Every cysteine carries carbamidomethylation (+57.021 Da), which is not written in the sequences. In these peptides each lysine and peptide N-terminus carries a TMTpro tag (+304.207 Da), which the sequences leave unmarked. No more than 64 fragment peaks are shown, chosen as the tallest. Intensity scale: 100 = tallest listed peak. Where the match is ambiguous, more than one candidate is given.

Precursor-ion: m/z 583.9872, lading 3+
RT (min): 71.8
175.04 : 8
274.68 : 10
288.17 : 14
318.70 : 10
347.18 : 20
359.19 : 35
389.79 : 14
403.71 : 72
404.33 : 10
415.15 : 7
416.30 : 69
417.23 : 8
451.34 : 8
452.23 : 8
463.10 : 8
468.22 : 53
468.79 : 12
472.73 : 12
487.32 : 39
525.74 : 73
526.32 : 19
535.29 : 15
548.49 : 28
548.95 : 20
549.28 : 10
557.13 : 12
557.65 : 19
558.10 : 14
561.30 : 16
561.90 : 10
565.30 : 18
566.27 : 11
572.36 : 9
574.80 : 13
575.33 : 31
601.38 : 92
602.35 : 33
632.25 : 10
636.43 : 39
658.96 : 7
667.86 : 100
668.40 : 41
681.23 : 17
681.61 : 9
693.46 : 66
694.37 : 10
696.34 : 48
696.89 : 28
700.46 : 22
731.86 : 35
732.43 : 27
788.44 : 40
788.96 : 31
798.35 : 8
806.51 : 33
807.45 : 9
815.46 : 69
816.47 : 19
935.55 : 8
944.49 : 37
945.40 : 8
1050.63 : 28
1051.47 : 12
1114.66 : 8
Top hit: M[Oxidation]LAGLEDVNAGAIR, 99%
PTMs: oxidation on M1
Calculated mass: 1748.9416 Da
Explained intensity: 66%
Backbone bonds with an ion: 12 of 13
Species: Streptomyces formicae
Ions assigned:
175.04 : 8 (y1)
274.68 : 10 (?)
288.17 : 14 (y2)
318.70 : 10 (?)
347.18 : 20 (?)
359.19 : 35 (y3)
389.79 : 14 (?)
403.71 : 72 (?)
404.33 : 10 (?)
415.15 : 7 (?)
416.30 : 69 (y4)
417.23 : 8 (y4 isotope)
451.34 : 8 (?)
452.23 : 8 (?)
463.10 : 8 (?)
468.22 : 53 (?)
468.79 : 12 (?)
472.73 : 12 (y9^2+)
487.32 : 39 (y5)
525.74 : 73 (b7^2+)
526.32 : 19 (?)
535.29 : 15 (?)
548.49 : 28 (?)
548.95 : 20 (y11-H2O^2+)
549.28 : 10 (?)
557.13 : 12 (?)
557.65 : 19 (?)
558.10 : 14 (y11^2+)
561.30 : 16 (?)
561.90 : 10 (?)
565.30 : 18 (b2)
566.27 : 11 (?)
572.36 : 9 (?)
574.80 : 13 (?)
575.33 : 31 (b8^2+)
601.38 : 92 (y6)
602.35 : 33 (y6 isotope)
632.25 : 10 (b9^2+)
636.43 : 39 (b3)
658.96 : 7 (b10-H2O^2+)
667.86 : 100 (b10^2+)
668.40 : 41 (?)
681.23 : 17 (?)
681.61 : 9 (?)
693.46 : 66 (b4)
694.37 : 10 (b4 isotope)
696.34 : 48 (b11^2+)
696.89 : 28 (?)
700.46 : 22 (y7)
731.86 : 35 (b12^2+)
732.43 : 27 (?)
788.44 : 40 (b13^2+)
788.96 : 31 (?)
798.35 : 8 (?)
806.51 : 33 (b5)
807.45 : 9 (b5 isotope)
815.46 : 69 (y8)
816.47 : 19 (y8 isotope)
935.55 : 8 (b6)
944.49 : 37 (y9)
945.40 : 8 (y9 isotope)
1050.63 : 28 (b7)
1051.47 : 12 (b7 isotope)
1114.66 : 8 (y11)

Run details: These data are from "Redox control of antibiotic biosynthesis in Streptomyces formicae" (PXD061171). Sampled organism(s): Streptomyces formicae. Sample conditions: material: whole-cell biomass; medium: SFM agar; time: 5 days growth. For digestion, trypsin was used. Spectra were acquired by CID fragmentation; the instrument was Orbitrap Eclipse. Fragment tolerance: 0.5 m/z.